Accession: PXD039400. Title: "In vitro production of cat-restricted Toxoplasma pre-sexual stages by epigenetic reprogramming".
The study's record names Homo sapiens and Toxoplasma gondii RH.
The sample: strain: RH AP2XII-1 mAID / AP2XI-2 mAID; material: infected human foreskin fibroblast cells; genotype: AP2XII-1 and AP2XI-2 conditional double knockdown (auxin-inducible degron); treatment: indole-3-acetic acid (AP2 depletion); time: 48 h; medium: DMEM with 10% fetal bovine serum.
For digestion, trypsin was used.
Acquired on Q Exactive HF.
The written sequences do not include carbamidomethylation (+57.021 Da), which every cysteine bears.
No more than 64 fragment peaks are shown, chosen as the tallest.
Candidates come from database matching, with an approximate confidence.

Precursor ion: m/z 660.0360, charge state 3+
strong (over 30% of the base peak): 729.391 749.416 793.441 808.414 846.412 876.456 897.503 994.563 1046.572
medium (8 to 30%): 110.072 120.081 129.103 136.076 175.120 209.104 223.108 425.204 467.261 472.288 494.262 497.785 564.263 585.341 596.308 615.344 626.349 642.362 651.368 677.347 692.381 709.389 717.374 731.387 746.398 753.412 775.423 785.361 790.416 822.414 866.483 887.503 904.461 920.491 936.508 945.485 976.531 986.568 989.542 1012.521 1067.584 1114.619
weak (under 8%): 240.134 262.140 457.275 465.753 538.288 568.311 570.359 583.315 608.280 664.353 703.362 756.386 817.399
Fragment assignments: y2 at 262.140, y3 at 425.204, y4 at 538.288, y5 at 651.368, y7 at 897.503, y8 at 994.563, y8^2 at 497.785, y10^2 at 626.349, y1-H2O at 129.103, b4-H2O at 467.261, b5-H2O at 596.308, b6-H2O at 709.389, immonium F at 120.081, immonium Y at 136.076
Interpretation: EQKVELEKPFVLLYDK
ID confidence: probable, 90%
Other candidates: none found
Elemental formula: C93H148N20O27 | Calculated monoisotopic mass: 1977.0823 Da | Precursor error: +2.0 ppm | Intensity explained: 25% | Residues the ladder does not order: E1-L6, E7-K8, F10-V11, D15-K16